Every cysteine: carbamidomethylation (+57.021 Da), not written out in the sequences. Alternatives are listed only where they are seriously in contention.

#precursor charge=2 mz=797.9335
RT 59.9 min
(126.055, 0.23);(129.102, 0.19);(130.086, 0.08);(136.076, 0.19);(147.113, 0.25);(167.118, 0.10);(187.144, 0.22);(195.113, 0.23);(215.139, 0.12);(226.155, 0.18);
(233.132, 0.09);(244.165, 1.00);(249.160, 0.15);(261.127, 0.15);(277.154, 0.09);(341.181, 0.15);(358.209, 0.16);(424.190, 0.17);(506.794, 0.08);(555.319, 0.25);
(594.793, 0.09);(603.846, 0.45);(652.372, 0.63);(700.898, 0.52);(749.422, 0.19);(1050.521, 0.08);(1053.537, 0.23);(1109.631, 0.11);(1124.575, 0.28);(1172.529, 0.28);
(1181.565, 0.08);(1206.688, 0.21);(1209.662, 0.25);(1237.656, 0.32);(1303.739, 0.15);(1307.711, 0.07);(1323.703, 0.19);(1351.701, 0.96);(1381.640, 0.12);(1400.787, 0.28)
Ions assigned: 129.102: y1-H2O, 130.086: y1-NH3, 136.076: immonium Y, 147.113: y1, 187.144: int(LT-CO), 215.139: int(LT), 226.155: y2-H2O, 244.165: y2, 249.160: a2, 277.154: b2, 341.181: y3-NH3, 358.209: y3, 1053.537: b8, 1124.575: b9, 1209.662: a10, 1237.656: b10, 1323.703: a11, 1351.701: b11
Candidate: YILTRNYEALNPK
Chance of being right: 0.99
Modified residues: none; Calculated monoisotopic mass: 1593.8515 Da; Precursor error: +0.6 ppm; Bond coverage: 6 of 12; Protein match: Chromodomain-helicase-DNA-binding protein Mi-2 homolog isoform X1 (LOC113504594, A0A7E5WPT3); Residues: 993-1005; Protein's organism: Trichoplusia ni; Measured neutral mass: 1593.852 Da; Stretches of unproven order: Y1-I2, L3-E8

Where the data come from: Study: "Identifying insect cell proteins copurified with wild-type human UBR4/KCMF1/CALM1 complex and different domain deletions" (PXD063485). Origin (species): Trichoplusia ni. The sample: strain: High Five cells; material: purified recombinant human UBR4/KCMF1/CALM1 complex with copurified insect proteins; extract: HisTrap affinity and size-exclusion purification. Cleavage enzyme: trypsin. Run on Orbitrap Exploris 480, fragmented with HCD.